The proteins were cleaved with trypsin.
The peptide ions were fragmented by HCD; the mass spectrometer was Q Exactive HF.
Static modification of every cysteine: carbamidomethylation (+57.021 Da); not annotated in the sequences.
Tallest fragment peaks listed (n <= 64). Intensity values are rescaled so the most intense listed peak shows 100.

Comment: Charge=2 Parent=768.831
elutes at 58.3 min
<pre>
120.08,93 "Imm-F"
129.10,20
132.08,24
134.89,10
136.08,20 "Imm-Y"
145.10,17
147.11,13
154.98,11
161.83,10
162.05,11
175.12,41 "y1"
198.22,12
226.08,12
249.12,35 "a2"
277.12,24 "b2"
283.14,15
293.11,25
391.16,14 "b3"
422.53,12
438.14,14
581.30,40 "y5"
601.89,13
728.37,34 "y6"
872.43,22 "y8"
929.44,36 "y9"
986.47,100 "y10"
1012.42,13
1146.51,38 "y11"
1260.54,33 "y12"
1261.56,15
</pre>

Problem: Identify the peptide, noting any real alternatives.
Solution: {"FENCGGGSFGSVYR": "99%"}

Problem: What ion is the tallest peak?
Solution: The peak at m/z 986.47 belongs to y10, i.e. the last 10 residues (GGGSFGSVYR), charge 1+.

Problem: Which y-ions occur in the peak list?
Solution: y1, y5, y6, y8, y9, y10, y11 and y12.

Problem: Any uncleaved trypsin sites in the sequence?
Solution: None present.